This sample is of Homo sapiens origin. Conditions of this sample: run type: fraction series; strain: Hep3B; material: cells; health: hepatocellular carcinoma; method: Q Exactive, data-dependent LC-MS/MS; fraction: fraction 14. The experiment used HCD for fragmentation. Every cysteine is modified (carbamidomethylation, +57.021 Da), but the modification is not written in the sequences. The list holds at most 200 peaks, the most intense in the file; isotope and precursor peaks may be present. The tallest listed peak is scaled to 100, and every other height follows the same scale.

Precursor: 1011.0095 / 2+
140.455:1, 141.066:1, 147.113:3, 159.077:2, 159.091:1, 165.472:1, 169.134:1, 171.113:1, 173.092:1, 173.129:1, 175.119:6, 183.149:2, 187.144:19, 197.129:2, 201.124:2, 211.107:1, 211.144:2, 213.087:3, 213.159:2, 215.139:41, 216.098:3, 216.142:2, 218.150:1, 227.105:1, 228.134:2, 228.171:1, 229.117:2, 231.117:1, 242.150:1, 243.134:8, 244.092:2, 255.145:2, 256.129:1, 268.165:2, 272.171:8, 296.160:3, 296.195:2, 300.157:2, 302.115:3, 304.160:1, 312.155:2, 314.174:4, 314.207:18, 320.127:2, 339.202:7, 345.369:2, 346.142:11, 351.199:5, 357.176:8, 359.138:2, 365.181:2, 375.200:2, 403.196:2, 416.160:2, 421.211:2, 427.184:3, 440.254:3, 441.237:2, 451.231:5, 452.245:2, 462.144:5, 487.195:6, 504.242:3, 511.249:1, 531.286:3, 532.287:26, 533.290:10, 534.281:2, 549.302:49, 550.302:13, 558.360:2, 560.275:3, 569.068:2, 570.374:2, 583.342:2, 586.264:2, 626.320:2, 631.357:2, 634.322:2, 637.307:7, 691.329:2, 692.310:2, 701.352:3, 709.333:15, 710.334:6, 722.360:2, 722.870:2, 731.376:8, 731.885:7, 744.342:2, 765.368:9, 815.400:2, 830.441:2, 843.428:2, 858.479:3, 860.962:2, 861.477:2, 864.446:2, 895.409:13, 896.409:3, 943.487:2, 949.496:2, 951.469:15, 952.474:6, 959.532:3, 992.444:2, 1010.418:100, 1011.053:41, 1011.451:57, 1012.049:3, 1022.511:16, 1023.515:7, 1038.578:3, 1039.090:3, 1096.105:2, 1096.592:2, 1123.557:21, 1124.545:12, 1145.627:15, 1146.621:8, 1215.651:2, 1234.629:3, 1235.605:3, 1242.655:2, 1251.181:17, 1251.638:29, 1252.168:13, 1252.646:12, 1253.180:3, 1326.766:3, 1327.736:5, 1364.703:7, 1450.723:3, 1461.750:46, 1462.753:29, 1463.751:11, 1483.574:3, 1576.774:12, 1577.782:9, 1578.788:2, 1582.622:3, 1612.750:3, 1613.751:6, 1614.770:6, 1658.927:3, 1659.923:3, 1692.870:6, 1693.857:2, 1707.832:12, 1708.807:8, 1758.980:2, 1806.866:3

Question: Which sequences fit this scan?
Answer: {"TLVMDPLQTASVQWFER": "secure, 99%"}

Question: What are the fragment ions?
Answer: 1461.75 [y12] | 215.14 [b2] | 1462.75 [y12+i] | 1123.56 [y9] | 187.14 [a2] | 314.21 [b3] | 1022.51 [y8] | 951.47 [y7] | 1576.77 [y13] | 1707.83 [y14] | 346.14 [int VMD] | 1463.75 [y12+2i] | 765.37 [y5] | 1577.78 [y13+i] | 731.38 [y12²⁺] | 1023.52 [y8+i] | 637.31 [y4] | 1364.70 [y11] | 339.20 [int PLQ] | 952.47 [y7+i] | 175.12 [y1] | 451.23 [y3] | 1806.87 [y15] | 560.28 [b5] | 440.25 [int PLQT] | 1578.79 [y13+2i] | 864.45 [y6] | 197.13 [b2-H2O] | 722.87 [y12-NH3²⁺] | 216.14 [b2+i] | 296.20 [b3-H2O] | 304.16 [y2] | 159.09 [immonium W]

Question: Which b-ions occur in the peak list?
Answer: b2, b3 and b5.

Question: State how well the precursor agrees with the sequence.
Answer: With a calculated m/z of 1011.0117, the error comes to -2.2 ppm.

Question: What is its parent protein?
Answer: Adenylosuccinate lyase (ADSL, P30566), residues 313 to 329.